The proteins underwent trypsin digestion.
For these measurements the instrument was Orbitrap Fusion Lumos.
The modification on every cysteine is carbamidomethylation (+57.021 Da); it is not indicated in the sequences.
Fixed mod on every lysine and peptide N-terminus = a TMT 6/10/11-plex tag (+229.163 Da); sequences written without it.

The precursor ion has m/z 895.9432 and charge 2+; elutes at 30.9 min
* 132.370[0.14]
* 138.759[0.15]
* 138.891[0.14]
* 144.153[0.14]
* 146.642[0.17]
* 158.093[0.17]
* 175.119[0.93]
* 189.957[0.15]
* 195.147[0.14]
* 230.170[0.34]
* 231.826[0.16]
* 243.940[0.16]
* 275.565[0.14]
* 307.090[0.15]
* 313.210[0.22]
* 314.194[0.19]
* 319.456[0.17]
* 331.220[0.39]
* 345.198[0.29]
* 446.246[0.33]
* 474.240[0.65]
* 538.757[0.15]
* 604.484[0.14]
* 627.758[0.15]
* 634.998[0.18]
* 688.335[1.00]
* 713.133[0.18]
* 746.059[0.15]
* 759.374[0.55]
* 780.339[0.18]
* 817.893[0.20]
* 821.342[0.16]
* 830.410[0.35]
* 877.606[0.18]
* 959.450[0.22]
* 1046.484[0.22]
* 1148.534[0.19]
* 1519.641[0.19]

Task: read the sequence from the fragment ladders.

Precursor m/z = 895.9432, charge = 2+, neutral mass = 1789.872 Da.

y series (read from the C-terminus; start 19.018, water plus a proton):
y1 175.119: +156.101 = R
y2 331.220: +156.101 = R
y3 446.246: +115.026 = D
MH+ minus the last y ion: 1344.63 = residues left unassigned

b series | from N-terminus | start H+ (1.007):
b1 345.198: +344.191 = D with the terminal +229.16
b2 474.240: +129.042 = E
b4 688.335: +214.095 = possibly D + V (order not shown)
b5 759.374: +71.039 = A
b6 830.410: +71.036 = A
b7 959.450: +129.040 = E
b8 1046.484: +87.034 = S

From b 1046.484, y 446.246 and the neutral mass: 299.16 = possibly L/I + W (order not shown)

Sequence with mass gaps: DE<gap 214.095>AAES<gap 299.16>DRR.

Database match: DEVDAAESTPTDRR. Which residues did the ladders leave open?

VD accounts for the 214.095 gap (calc. 214.095).
TPT accounts for the 299.16 gap (calc. 299.148).
Calculated mass 1789.865 Da; observed 1789.872 Da.

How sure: 99%
Assignments: 158.093 is y1-NH3, 175.119 is y1, 230.170 is cleaved tag, 313.210 is y2-H2O, 314.194 is y2-NH3, 331.220 is y2, 345.198 is b1, 446.246 is y3, 474.240 is b2, 688.335 is b4, 759.374 is b5, 830.410 is b6, 959.450 is b7, 1046.484 is b8